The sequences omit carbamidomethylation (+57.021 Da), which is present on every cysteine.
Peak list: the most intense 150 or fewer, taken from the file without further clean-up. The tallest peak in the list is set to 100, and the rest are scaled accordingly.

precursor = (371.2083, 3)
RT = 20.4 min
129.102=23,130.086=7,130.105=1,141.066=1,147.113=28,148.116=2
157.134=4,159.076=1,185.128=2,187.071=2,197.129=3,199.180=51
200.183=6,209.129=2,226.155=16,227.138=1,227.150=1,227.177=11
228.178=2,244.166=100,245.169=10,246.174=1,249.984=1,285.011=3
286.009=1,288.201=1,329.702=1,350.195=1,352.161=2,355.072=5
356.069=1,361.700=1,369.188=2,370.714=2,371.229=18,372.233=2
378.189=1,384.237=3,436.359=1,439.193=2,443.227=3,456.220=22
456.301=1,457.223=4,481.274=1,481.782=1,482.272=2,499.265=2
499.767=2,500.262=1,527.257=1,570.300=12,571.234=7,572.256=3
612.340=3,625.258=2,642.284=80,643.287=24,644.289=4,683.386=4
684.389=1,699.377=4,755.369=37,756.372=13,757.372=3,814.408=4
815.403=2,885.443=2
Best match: LLADSPRDPK (prob. 0.99)
PTMs: none
Formula: C48H82N14O16
Calculated monoisotopic mass: 1110.6033 Da
Matched intensity: 55%
Bonds covered: 7 of 9
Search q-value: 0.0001
Protein: Inter-alpha-trypsin inhibitor heavy chain 2 (itih2, A0A8C4NZU9)
Position in protein: 646-655
Species: Dicentrarchus labrax
Marked peaks: 147.113 y1, 244.166 y2, 612.340 y5, 699.377 y6, 350.195 y6²⁺, 814.408 y7, 885.443 y8, 443.227 y8²⁺, 499.767 y9²⁺, 227.177 b2, 129.102 y1-H2O, 130.086 y1-NH3, 226.155 y2-H2O, 227.138 y2-NH3, 199.180 a2, 157.134 int. LA-CO, 159.076 int. AD-CO, 185.128 int. LA, 187.071 int. AD, 369.188 int. PRD, 456.220 int. DSPR, 130.105 y1-H2O+i, 148.116 y1+i, 200.183 a2+i, 228.178 b2+i, 245.169 y2+i, 246.174 y2+2i, 457.223 int. DSPR+i

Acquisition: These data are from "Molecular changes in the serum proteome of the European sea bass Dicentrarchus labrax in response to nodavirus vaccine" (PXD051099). Species of origin: Dicentrarchus labrax. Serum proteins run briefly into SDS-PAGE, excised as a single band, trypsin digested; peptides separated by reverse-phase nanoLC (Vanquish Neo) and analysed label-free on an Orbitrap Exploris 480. Sample details: material: blood serum. Proteolysis: trypsin. Acquisition instrument: Orbitrap Exploris 480.